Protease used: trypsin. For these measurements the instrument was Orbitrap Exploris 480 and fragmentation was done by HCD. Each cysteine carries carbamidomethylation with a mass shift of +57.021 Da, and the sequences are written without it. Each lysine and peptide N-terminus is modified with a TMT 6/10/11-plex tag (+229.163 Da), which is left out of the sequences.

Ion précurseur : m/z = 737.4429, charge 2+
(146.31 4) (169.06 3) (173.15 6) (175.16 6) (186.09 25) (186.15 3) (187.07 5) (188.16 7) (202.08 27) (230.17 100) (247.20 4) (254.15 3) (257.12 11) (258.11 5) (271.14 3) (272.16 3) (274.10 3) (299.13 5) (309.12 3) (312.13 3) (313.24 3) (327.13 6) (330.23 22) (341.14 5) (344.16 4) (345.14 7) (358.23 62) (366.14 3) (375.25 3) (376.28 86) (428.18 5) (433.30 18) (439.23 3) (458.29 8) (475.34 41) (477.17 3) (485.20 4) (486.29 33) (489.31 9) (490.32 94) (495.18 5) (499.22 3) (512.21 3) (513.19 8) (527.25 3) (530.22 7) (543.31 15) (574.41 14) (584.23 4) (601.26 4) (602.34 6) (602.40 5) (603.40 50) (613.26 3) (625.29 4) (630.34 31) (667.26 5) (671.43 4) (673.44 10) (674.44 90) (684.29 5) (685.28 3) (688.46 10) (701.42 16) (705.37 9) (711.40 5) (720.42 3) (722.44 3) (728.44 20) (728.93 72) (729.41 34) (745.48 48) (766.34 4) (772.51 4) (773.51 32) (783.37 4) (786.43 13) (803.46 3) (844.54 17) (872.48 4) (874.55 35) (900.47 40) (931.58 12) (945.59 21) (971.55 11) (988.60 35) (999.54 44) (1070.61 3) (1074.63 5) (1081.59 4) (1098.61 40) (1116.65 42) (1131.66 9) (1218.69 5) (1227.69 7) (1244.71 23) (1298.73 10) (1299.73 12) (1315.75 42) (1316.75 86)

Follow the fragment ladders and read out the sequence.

The neutral mass is 1472.871 Da for the 2+ precursor at m/z 737.4429.

y series | from C-terminus | start H2O + H+ (19.018):
y1 376.28: +357.26 = K(+229.16)
y2 475.34: +99.06 = V
y3 574.41: +99.07 = V
y4 688.46: +114.05 = N
y5 745.48: +57.02 = G
y6 844.54: +99.06 = V
y7 931.58: +87.04 = S
y8 988.60: +57.02 = G
y9 1116.65: +128.05 = Q
Last y -> MH+ (whole peptide): 357.23 = Q with the terminal +229.16

We read the b series from the N-terminus, starting from a proton (1.007):
b1 358.23: +357.22 = Q with the terminal +229.16
b2 486.29: +128.06 = Q
b3 543.31: +57.02 = G
b4 630.34: +87.03 = S
b5 729.41: +99.07 = V
b6 786.43: +57.02 = G
b7 900.47: +114.04 = N
b8 999.54: +99.07 = V
b9 1098.61: +99.07 = V
Between the last b ion and the whole peptide (MH+ - H2O): 357.26 = K(+229.16)

Peptide matched to the spectrum: QQGSVGNVVK, computed mass 1472.872 Da.

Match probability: 99%
Ions assigned: 186.09 = int. QG | 230.17 = tag ion | 271.14 = int. VGN | 330.23 = a1 | 358.23 = b1 | 376.28 = y1 | 458.29 = a2 | 475.34 = y2 | 486.29 = b2 | 543.31 = b3 | 574.41 = y3 | 602.34 = a4 | 630.34 = b4 | 671.43 = y4-NH3 | 688.46 = y4 | 701.42 = a5 | 711.40 = b5-H2O | 728.44 = p-H2O++ | 728.93 = p-NH3++ | 729.41 = b5 | 745.48 = y5 | 786.43 = b6 | 844.54 = y6 | 872.48 = a7 | 900.47 = b7 | 931.58 = y7 | 971.55 = a8 | 988.60 = y8 | 999.54 = b8 | 1081.59 = b9-NH3 | 1098.61 = b9 | 1116.65 = y9